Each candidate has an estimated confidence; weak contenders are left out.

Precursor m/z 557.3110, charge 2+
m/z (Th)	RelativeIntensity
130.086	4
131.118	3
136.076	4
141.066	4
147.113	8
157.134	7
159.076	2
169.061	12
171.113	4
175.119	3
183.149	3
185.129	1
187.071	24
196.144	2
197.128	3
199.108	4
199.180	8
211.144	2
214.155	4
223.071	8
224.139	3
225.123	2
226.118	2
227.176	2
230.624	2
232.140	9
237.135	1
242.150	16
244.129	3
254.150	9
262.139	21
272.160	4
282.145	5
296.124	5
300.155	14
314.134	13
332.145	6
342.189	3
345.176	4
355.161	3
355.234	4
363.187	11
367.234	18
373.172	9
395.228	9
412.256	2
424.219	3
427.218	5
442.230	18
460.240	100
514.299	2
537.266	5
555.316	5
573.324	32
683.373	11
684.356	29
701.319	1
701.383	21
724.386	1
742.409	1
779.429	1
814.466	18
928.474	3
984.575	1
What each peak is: y1-NH3 at 130.086, y1 at 147.113, a2 at 159.076, b2-H2O at 169.061, int(GL) at 171.113, int(LP-CO) at 183.149, b2 at 187.071, int(PT) at 199.108, int(LI-CO) at 199.180, int(LP) at 211.144, int(IQ-CO) at 214.155, int(LI) at 227.176, int(IQ) at 242.150, y2-H2O at 244.129, y2 at 262.139, a3 at 272.160, b3-H2O at 282.145, int(PTD-H2O) at 296.124, b3 at 300.155, int(PTD) at 314.134, y6-H2O^2 at 342.189, y3-H2O at 345.176, int(LIQ) at 355.234, y3 at 363.187, b4-H2O at 395.228, int(GLIQ) at 412.256, int(LPTD) at 427.218, y4-H2O at 442.230, y4 at 460.240, y5-H2O at 555.316, y5 at 573.324, y6-H2O at 683.373, y6-NH3 at 684.356, y6 at 701.383, y7 at 814.466, y9 at 984.575
Top hit: EGLIQLPTDK - confident, 99%
Mods: none
Calculated mass: 1112.6077 Da
Precursor error: -0.3 ppm
Matched intensity: 79%
Bonds covered: 9 of 9
From protein: L-ascorbate peroxidase (KK1_022085, A0A151TN35)
Position in protein: 193-202
Organism: Cajanus cajan
Measured neutral mass: 1112.607 Da
Order not fixed by the main ion series: none

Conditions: Sample organism: Cajanus cajan. Recorded for this sample: material: leaf. The digestion used trypsin. Data acquired on Q Exactive HF.